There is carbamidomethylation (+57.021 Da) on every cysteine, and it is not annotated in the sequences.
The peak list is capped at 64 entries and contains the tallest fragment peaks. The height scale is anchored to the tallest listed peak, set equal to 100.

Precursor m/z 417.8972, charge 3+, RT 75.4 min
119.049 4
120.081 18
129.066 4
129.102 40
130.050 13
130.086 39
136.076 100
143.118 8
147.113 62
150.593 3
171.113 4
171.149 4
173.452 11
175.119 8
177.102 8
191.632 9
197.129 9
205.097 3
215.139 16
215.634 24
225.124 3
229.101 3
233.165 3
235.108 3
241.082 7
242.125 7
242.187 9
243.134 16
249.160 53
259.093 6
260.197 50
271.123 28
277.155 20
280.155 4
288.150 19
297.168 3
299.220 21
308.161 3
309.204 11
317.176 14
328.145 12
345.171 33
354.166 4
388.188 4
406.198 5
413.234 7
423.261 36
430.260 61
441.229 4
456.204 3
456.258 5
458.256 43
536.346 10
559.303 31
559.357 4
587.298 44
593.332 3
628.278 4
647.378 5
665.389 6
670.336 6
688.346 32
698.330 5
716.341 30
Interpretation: MRGLEEIYLK (99%)
Modifications: none
Monoisotopic mass: 1250.6693 Da
Mass error: +0.4 ppm
Protein match: Thioredoxin family protein (HMPREF0397_0930, D5RCJ5)
Protein positions: 1-10
Ions assigned:
mz,ion
147.11,y1
260.20,y2
423.26,y3
536.35,y4
665.39,y5
288.15,b2
345.17,b3
458.26,b4
587.30,b5
716.34,b6
129.10,y1-H2O
130.09,y1-NH3
242.19,y2-H2O
647.38,y5-H2O
271.12,b2-NH3
328.15,b3-NH3
441.23,b4-NH3
698.33,b6-H2O
317.18,a3
430.26,a4
559.30,a5
688.35,a6
143.12,int(GL-CO)
171.11,int(GL)
215.14,int(LE-CO)
225.12,int(LE-H2O)
241.08,int(EE-H2O)
243.13,int(LE)
249.16,int(IY-CO)
259.09,int(EE)
277.16,int(IY)
388.19,int(EIY-H2O)
406.20,int(EIY)
456.26,int(RGLE)
136.08,immonium Y

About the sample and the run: This sample is of Fusobacterium nucleatum subsp. nucleatum ATCC 23726 origin. The sample: strain: ATCC 23726; material: cells; genome: NZ_CP028109.1. The digestion used trypsin. The peptide ions were fragmented by HCD; the mass spectrometer was Orbitrap Fusion.